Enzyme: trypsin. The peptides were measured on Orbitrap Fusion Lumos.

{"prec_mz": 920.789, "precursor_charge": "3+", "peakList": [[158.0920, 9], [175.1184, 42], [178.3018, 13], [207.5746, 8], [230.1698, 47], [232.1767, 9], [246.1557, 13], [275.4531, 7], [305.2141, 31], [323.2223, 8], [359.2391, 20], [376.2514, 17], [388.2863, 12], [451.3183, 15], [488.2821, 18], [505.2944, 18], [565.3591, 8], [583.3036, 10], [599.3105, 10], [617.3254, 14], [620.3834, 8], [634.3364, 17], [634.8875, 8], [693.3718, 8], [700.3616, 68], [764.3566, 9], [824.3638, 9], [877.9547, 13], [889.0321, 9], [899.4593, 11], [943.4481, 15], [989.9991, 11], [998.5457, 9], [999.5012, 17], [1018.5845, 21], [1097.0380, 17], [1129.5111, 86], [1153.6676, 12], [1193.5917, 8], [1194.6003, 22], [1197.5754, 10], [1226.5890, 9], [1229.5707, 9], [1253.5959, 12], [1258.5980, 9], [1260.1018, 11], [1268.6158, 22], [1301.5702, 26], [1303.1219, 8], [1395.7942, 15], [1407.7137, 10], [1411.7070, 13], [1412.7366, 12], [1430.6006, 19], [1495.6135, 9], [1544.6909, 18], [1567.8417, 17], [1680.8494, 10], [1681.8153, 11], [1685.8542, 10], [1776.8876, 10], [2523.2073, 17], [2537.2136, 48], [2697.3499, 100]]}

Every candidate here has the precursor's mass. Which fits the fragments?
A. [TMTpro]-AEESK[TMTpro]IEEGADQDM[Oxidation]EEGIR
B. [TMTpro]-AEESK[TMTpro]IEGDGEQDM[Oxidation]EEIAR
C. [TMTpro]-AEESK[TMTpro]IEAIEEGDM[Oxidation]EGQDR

Result: B, [TMTpro]-AEESK[TMTpro]IEGDGEQDM[Oxidation]EEIAR. How many b and y ions match? 6 for A, 12 for B and 6 for C.

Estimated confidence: very strong
Fragment annotation: 175.1184 is y1 | 246.1557 is y2 | 359.2391 is y3 | 488.2821 is y4 | 617.3254 is y5 | 764.3566 is y6 | 376.2514 is b1 | 505.2944 is b2 | 634.3364 is b3 | 1153.6676 is b5 | 1395.7942 is b7 | 1567.8417 is b9 | 158.0920 is y1-NH3 | 599.3105 is y5-H2O | 700.3616 is y6-CH4SO | 943.4481 is y8-CH4SO | 1129.5111 is y10-CH4SO | 1430.6006 is y13-CH4SO | 989.9991 is b13-H2O++ | 899.4593 is precursor-CH4SO+++ | 305.2141 is intact tag